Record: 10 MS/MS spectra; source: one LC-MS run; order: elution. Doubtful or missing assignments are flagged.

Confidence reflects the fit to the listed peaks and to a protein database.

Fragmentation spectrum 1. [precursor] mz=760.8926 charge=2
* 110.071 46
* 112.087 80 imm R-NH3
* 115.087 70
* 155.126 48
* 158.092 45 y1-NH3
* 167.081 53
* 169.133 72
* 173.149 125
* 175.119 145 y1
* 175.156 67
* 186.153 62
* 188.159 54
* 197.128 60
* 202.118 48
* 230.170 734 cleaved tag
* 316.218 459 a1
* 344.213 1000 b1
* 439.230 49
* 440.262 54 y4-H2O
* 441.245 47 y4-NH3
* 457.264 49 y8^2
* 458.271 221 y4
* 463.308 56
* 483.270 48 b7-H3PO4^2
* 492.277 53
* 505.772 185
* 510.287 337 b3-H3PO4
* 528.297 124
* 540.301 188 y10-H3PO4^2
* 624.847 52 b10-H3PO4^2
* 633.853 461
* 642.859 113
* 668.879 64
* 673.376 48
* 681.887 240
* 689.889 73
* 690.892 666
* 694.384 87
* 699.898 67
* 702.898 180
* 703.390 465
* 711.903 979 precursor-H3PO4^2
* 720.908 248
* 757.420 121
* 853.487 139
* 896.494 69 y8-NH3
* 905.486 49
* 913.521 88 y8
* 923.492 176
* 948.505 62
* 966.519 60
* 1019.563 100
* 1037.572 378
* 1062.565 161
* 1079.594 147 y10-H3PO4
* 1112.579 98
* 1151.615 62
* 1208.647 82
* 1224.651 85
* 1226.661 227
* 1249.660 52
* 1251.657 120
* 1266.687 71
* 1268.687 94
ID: (tmt)-NPS(ph)PTTRPVSR, probable, 90%
Modified residues: a TMT 6/10/11-plex tag on the N-terminus and phosphorylation on S3
Intensity explained: 44%
Residues the ladder does not order: P2-S3, P4-R7, P8-S10

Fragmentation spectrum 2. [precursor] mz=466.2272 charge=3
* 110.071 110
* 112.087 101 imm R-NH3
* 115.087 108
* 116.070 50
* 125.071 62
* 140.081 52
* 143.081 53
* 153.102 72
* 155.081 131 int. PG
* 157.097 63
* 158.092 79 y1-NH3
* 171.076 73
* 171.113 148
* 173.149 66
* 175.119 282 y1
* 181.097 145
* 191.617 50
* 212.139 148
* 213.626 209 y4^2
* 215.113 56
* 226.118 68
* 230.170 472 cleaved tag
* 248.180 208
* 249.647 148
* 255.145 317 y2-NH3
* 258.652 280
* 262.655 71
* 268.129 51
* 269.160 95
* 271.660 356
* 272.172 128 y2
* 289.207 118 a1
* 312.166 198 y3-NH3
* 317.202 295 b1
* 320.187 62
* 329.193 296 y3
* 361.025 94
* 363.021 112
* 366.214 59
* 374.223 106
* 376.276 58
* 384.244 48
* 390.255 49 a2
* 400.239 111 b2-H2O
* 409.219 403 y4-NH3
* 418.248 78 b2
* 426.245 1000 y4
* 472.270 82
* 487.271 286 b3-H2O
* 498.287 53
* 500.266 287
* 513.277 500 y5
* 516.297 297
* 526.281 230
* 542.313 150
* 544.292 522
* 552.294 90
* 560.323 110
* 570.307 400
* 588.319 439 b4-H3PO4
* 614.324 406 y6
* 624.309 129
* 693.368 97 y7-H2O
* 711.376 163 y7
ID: (tmt)-STST(ph)PTSPGPR, uncertain, 50%; or (tmt)-STS(ph)TPTSPGPR, uncertain, 45%

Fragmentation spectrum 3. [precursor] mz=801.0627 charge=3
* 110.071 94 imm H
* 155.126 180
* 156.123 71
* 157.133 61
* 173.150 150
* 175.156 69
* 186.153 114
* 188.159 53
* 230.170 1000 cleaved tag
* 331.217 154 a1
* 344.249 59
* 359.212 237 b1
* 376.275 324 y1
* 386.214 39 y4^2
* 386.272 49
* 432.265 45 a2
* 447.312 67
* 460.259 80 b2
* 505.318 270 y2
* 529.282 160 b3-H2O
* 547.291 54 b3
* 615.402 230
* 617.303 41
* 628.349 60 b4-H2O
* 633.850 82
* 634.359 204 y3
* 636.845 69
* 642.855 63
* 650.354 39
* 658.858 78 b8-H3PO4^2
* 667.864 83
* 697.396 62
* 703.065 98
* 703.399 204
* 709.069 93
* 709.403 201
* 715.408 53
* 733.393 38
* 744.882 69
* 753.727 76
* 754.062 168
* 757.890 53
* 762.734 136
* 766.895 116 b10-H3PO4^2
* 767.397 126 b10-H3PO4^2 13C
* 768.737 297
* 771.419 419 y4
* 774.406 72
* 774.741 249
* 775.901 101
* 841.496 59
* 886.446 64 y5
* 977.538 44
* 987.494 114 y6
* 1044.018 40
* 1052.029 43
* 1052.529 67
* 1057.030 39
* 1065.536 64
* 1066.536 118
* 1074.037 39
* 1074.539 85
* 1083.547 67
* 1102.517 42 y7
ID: (tmt)-ETSVS(ph)K(tmt)EDTDHEEK(tmt), probable, 90%; or (tmt)-ETS(ph)VSK(tmt)EDTDHEEK(tmt), outside chance, 10%
Modified residues: a TMT 6/10/11-plex tag on the N-terminus, phosphorylation on S5, a TMT 6/10/11-plex tag on K6 and a TMT 6/10/11-plex tag on K14
Intensity explained: 47%
Residues the ladder does not order: V4-E7

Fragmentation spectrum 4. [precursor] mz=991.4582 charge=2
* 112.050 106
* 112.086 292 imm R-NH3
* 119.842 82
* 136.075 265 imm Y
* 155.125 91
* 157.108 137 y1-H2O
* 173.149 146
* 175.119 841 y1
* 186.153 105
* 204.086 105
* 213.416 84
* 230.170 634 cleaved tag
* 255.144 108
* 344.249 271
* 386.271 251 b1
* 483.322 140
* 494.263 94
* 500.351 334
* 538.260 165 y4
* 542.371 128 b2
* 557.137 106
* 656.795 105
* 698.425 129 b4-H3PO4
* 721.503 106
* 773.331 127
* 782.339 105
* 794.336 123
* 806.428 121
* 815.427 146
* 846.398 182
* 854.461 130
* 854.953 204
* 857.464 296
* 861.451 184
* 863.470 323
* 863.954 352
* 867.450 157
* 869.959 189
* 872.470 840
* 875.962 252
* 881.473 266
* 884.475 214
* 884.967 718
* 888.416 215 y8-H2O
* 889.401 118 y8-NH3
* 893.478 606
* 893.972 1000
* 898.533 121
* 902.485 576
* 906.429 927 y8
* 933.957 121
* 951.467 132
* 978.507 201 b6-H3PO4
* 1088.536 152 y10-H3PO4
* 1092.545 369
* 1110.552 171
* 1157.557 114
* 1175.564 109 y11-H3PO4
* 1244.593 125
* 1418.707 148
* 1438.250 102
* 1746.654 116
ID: (tmt)-RRS(ph)SLS(ph)PPSSAYER, favoured, 75%; or (tmt)-RRSS(ph)LS(ph)PPSSAYER, outside chance, 20%

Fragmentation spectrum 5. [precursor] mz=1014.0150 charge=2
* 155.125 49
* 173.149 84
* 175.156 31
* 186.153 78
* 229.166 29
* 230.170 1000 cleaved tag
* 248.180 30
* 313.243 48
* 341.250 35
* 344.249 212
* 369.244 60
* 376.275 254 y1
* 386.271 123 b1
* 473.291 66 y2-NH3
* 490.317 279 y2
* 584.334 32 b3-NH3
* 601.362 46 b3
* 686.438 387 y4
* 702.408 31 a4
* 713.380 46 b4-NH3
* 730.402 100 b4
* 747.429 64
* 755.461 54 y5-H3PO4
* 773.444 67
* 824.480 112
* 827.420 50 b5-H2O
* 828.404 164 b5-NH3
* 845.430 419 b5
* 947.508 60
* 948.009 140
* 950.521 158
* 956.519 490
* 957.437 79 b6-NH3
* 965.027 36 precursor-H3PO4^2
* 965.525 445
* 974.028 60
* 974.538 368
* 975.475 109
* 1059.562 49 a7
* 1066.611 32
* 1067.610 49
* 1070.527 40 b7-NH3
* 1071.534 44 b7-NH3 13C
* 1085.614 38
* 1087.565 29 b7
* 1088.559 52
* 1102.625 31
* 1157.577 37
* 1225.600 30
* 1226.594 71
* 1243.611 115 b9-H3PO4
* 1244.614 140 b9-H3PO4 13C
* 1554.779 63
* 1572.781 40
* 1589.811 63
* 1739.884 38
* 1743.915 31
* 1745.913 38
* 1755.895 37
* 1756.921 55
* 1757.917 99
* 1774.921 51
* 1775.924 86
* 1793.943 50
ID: (tmt)-RSQEDEISS(ph)PVNK(tmt), probable, 95%
Modified residues: a TMT 6/10/11-plex tag on the N-terminus, phosphorylation on S9 and a TMT 6/10/11-plex tag on K13
Intensity explained: 49%
Residues the ladder does not order: S2-Q3, E6-I7, S8-S9, P10-V11

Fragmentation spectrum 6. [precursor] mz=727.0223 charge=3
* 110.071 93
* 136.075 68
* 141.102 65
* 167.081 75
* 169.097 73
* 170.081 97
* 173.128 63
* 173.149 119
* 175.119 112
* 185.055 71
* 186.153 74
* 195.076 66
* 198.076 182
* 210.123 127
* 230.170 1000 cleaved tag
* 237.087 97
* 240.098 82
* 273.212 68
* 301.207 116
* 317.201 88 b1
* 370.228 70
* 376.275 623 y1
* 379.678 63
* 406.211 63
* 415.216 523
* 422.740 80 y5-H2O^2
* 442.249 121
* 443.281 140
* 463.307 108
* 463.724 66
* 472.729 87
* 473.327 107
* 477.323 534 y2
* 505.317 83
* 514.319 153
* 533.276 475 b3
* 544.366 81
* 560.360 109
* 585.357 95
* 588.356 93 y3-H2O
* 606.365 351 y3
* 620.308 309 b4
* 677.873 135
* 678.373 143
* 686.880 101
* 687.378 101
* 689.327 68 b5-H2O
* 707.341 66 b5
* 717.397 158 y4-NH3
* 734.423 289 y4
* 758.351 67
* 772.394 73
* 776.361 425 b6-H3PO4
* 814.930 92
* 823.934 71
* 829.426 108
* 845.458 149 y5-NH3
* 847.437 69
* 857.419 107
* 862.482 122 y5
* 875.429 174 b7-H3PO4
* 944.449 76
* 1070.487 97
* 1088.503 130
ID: (tmt)-STDSSS(ph)VSGSLQQETK(tmt), favoured, 75%; or (tmt)-STDSSSVS(ph)GSLQQETK(tmt), outside chance, 10%; or (tmt)-STDSSSVSGS(ph)LQQETK(tmt), outside chance, 5%; or (tmt)-STDSS(ph)SVSGSLQQETK(tmt), outside chance, 5%

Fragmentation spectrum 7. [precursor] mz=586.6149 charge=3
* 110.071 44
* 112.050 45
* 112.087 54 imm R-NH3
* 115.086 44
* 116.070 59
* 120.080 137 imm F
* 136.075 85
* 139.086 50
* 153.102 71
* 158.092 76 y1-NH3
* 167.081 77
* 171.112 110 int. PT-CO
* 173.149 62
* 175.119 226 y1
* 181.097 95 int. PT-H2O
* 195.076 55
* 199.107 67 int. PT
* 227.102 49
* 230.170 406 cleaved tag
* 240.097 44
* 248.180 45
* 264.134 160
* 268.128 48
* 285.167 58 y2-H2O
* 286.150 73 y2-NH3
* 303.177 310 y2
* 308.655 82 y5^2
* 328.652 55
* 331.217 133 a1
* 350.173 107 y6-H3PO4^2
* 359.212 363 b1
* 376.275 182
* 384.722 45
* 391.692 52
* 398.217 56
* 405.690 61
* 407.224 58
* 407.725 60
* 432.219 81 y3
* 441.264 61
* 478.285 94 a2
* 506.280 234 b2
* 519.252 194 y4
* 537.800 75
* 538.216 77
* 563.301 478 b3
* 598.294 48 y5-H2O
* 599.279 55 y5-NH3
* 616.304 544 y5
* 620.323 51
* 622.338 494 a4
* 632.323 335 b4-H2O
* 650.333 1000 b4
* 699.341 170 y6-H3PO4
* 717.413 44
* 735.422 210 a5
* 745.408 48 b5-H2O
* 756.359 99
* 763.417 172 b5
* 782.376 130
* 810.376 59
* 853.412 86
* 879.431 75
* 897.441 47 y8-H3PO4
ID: (tmt)-EFGSLPTT(ph)PSEQR, secure, 98%
Modified residues: a TMT 6/10/11-plex tag on the N-terminus and phosphorylation on T8
Intensity explained: 74%
Residues the ladder does not order: P6-T8

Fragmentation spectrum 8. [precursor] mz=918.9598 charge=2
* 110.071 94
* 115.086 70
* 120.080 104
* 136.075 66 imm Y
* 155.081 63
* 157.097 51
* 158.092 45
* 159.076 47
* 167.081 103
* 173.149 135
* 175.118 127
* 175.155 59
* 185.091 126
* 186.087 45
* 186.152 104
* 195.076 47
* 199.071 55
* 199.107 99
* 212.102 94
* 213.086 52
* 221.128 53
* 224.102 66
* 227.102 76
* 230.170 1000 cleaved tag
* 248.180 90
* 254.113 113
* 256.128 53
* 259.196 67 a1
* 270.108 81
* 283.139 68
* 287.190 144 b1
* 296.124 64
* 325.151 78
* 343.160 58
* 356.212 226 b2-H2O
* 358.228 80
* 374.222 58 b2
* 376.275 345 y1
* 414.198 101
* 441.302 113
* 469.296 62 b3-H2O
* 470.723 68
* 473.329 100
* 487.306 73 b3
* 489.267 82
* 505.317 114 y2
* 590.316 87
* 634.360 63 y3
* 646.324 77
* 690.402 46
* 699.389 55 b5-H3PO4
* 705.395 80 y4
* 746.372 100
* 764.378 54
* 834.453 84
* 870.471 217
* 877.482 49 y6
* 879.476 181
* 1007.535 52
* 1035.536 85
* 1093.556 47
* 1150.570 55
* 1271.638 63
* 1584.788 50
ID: (tmt)-GSIT(ph)EYTAAEEK(tmt), uncertain, 50%; or (tmt)-GS(ph)ITEYTAAEEK(tmt), outside chance, 25%; or (tmt)-GSITEY(ph)TAAEEK(tmt), outside chance, 20%

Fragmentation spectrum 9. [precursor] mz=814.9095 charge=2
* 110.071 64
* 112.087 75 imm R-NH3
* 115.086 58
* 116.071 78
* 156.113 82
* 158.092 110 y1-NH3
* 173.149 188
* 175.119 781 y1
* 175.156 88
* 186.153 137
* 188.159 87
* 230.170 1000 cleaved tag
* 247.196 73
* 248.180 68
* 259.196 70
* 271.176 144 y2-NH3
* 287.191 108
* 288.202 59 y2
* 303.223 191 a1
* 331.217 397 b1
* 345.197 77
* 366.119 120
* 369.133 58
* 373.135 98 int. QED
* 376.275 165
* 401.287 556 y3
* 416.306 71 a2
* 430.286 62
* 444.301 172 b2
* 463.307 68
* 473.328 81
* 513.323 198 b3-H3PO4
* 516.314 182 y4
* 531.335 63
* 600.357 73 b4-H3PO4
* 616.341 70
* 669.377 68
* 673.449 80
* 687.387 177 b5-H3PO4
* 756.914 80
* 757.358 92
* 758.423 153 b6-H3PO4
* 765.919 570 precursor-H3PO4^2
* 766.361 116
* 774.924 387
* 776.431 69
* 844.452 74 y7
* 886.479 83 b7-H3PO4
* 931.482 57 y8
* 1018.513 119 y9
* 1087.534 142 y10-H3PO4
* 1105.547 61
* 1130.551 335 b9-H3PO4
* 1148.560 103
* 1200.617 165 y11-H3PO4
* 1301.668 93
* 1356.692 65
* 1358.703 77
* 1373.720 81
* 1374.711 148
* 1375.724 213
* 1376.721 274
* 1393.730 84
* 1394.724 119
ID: (tmt)-TLS(ph)SSAQEDIIR, uncertain, 60%; or (tmt)-TLSS(ph)SAQEDIIR, outside chance, 35%

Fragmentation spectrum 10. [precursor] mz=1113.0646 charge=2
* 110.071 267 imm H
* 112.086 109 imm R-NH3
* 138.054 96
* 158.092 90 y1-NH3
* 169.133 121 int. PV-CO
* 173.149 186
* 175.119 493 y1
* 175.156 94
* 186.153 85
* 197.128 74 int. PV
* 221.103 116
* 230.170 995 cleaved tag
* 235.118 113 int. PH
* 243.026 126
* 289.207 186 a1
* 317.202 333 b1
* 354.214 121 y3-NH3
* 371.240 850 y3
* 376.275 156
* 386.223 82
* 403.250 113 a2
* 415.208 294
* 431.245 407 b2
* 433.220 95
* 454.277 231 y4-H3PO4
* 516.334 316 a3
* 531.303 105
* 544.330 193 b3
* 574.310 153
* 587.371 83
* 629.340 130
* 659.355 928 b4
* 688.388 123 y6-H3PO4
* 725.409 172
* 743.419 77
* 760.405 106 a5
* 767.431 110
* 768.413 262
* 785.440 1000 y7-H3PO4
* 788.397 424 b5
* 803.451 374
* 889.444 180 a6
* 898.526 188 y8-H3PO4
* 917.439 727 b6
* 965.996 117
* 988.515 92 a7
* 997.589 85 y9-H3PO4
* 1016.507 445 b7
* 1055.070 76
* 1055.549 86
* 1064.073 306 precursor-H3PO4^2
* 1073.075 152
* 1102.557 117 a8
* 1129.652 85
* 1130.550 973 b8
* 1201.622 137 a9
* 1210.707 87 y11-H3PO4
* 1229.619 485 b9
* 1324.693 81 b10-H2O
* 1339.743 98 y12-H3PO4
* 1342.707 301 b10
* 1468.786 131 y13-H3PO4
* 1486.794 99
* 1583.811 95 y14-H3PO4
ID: (tmt)-SNLDEEVNVIPPHT(ph)PVR, secure, 99%
Modified residues: a TMT 6/10/11-plex tag on the N-terminus and phosphorylation on T14
Intensity explained: 78%
Residues the ladder does not order: P11-T14, P15-V16

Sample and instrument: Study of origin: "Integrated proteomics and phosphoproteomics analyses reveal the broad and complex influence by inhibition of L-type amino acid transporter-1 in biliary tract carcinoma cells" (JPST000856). Species: Homo sapiens. Sample conditions: strain: HuCCT1; material: biliary tract cancer cells; extract: IMAC phosphopeptide enrichment. Proteolytic enzyme: trypsin. The instrument used was Q Exactive.